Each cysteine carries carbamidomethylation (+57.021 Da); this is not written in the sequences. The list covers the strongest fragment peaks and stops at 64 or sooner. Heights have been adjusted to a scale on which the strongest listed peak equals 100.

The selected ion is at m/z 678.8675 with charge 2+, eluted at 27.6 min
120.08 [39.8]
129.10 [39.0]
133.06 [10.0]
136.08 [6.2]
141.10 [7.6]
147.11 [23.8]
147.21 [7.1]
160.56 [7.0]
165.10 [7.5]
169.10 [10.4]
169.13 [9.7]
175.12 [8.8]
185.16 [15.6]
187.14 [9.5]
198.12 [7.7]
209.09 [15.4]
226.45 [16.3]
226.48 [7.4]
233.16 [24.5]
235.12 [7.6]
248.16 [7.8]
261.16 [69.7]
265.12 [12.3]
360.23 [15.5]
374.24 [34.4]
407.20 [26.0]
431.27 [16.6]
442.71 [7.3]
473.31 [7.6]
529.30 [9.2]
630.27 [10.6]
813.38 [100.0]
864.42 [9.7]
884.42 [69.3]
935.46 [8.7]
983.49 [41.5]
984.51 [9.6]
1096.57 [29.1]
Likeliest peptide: IFLVAPSSTHER - good, 90%
PTMs: none; Calculated monoisotopic mass: 1355.7197 Da; Error: +0.5 ppm; Matched intensity: 66%; Cleavages seen: 5 of 11; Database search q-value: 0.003; Precursor neutral mass: 1355.720 Da
Fragment matches: y7 at 813.38; b2 at 261.16; y8 at 884.42; y9 at 983.49; F immonium at 120.08; b3 at 374.24; y10 at 1096.57; y7++ at 407.20; a2 at 233.16; internal FLVA at 431.27; internal FLV at 360.23; internal AP at 169.10; y1 at 175.12; b4 at 473.31; internal AP-CO at 141.10; y8++ at 442.71

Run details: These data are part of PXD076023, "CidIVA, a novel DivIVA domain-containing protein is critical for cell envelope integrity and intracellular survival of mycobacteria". The sample: organism: Mycobacterium smegmatis; material: cell lysate immunoprecipitate; treatment: anti-FLAG pull-down; time: 12 h growth. Digestion of the proteins employed trypsin. How were the spectra acquired? On orbitrap, using HCD.